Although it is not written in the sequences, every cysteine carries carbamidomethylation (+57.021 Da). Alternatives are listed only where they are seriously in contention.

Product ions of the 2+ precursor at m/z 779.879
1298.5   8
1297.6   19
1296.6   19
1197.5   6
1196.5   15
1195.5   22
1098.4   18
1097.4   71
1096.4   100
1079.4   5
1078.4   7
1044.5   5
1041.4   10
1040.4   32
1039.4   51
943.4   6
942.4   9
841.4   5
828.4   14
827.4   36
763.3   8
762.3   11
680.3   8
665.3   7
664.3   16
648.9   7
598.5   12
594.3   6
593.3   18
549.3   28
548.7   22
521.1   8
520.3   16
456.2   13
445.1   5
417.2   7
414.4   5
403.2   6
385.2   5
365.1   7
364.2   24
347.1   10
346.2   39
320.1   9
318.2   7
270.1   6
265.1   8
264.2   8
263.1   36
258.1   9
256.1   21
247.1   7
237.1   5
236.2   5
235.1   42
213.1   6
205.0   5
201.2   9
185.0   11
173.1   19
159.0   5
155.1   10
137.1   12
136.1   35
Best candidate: VYTVGPDYAHAEAR[+10.0083] (prob. 0.99)
Calculated mass: 1557.7451 Da
Explained intensity: 74%
Neutral mass: 1557.743 Da
Peak assignments: 136.1 (imm(Y)), 185.0 (y1), 235.1 (a2), 256.1 (y2), 263.1 (b2), 346.2 (b3-H2O), 364.2 (b3), 365.1 (b3 iso1), 385.2 (y3), 414.4 (y7 2+), 445.1 (b4-H2O), 456.2 (y4), 520.3 (b5), 521.1 (b5 iso1), 548.7 (y10 2+), 593.3 (y5), 594.3 (y5 iso1), 598.5 (y11 2+), 648.9 (y12 2+), 664.3 (y6), 665.3 (y6 iso1), 827.4 (y7), 828.4 (y7 iso1), 942.4 (y8), 943.4 (y8 iso1), 1039.4 (y9), 1040.4 (y9 iso1), 1078.4 (y10-H2O), 1096.4 (y10), 1097.4 (y10 iso1), 1195.5 (y11), 1196.5 (y11 iso1), 1296.6 (y12), 1297.6 (y12 iso1)

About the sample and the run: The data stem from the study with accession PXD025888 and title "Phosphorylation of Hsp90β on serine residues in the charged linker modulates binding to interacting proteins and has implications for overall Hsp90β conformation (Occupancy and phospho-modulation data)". The sample derives from Homo sapiens. Run on Orbitrap Fusion. The fragment scans are low resolution (about ±0.5 m/z).